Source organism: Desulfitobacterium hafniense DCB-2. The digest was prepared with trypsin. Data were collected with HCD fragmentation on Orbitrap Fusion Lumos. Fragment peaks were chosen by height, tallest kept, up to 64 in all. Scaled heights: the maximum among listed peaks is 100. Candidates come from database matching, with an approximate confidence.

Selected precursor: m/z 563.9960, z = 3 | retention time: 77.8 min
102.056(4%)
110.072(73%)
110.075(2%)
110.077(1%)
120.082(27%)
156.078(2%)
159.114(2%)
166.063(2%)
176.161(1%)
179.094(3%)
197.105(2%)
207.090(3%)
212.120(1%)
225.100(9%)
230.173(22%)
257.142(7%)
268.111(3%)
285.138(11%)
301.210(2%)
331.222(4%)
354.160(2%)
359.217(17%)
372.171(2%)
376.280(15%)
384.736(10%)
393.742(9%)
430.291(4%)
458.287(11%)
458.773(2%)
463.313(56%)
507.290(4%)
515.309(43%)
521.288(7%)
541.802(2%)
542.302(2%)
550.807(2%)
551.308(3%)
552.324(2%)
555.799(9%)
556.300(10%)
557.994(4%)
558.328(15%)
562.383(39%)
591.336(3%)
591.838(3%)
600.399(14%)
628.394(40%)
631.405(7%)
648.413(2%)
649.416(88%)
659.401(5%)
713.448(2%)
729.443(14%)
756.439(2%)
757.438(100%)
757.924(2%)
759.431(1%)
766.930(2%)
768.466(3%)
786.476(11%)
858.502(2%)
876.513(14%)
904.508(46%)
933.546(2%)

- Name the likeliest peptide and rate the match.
  [TMT6plex]-EVGIEFHSVSK[TMT6plex]
Confidence in the match: firm

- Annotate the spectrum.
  {"102.06": "imm(E)", "110.07": "imm(H)", "120.08": "imm(F)", "197.11": "int. HS-CO", "207.09": "int. HS-H2O", "225.10": "int. HS", "230.17": "whole tag", "257.14": "int. FH-CO", "285.14": "int. FH", "331.22": "a1+", "354.16": "int. FHS-H2O", "359.22": "b1+", "372.17": "int. FHS", "376.28": "y1+", "384.74": "y5-H2O++", "393.74": "y5++", "430.29": "a2+", "458.29": "b2+", "463.31": "y2+", "515.31": "b3+", "521.29": "b7++", "555.80": "b8-H2O++", "556.30": "b8-H2O++ M+1", "557.99": "precursor-H2O+++", "562.38": "y3+", "600.40": "a4+", "628.39": "b4+", "631.41": "y4-H2O+", "649.42": "y4+", "729.44": "a5+", "757.44": "b5+", "768.47": "y5-H2O+", "786.48": "y5+", "876.51": "a6+", "904.51": "b6+", "933.55": "y6+"}

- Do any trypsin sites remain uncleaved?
  None present.

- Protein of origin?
  Aminotransferase class I and II (Dhaf_3098, B8G060), residues 227 to 237.

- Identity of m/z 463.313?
  At m/z 463.313 the ion is y2+, which denotes the last 2 residues (SK), charge 1+.

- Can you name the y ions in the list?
  y1, y2, y3, y4, y5 and y6.